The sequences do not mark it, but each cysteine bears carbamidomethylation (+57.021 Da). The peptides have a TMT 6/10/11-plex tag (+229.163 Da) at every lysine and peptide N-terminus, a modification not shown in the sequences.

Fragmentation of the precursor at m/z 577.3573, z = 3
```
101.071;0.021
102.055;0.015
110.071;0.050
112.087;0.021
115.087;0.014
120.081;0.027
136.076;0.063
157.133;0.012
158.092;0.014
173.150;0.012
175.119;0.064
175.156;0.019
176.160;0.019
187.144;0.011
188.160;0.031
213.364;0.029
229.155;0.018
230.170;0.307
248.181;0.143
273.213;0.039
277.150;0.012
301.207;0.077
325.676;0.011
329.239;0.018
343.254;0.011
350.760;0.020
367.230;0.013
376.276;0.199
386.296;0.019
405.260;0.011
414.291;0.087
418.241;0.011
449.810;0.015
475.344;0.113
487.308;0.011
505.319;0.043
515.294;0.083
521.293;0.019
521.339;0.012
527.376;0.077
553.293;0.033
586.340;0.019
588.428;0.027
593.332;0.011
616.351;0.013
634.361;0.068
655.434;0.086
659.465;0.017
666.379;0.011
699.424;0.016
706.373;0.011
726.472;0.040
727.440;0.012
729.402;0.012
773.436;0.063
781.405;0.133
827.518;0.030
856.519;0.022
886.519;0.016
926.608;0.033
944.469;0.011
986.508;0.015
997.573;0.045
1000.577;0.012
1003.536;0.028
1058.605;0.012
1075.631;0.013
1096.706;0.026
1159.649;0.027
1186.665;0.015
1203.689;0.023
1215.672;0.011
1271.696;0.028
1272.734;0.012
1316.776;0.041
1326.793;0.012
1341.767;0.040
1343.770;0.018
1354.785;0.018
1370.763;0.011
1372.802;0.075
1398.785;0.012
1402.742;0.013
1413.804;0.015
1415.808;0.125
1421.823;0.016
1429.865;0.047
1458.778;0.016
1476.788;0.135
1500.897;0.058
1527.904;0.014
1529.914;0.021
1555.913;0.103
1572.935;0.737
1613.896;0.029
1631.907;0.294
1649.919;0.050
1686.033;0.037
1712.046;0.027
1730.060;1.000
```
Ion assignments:
- 376.28: y1 +K
- 505.32: y2 +E
- 634.36: y3 +E
- 1075.63: y7
- 1203.69: y8 +Q
- 1316.78: y9 +L
- 1429.87: y10 +I
- 301.21: b1 +A
- 414.29: b2 +I
- 527.38: b3 +L
- 655.43: b4 +Q
- 726.47: b5 +A
- 827.52: b6 +T
- 1096.71: b8 +LR
- 1354.79: b10 +EE
- 487.31: y2-H2O
- 616.35: y3-H2O
- 773.44: y4-NH3
- 886.52: y5-NH3
- 1058.61: y7-NH3
- 1186.67: y8-NH3
- 273.21: a1
- 386.30: a2
- 1326.79: a10
- 1730.06: prec
- 101.07: Q immonium
- 102.06: E immonium
- 112.09: R-NH3 immonium
- 230.17: tag ion
Peptide: AILQATLREEK 0.99
Modifications: only the fixed ones
Theoretical neutral mass: 1729.0504 Da
Mass error: -0.2 ppm
Explained intensity: 43%
Protein's organism: Homo sapiens
Residues whose order the peaks leave open: L7-R8

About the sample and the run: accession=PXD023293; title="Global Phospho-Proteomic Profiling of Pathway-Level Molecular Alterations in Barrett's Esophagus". Sample species: Homo sapiens. Sample conditions: material: esophageal biopsy; multiplexed: Barrett's esophagus, paired adjacent normal and non-Barrett's control biopsies. The proteins had been digested by trypsin. Recorded on Q Exactive HF-X. Where isotope peaks gave a fragment's charge, it was converted to its singly charged m/z.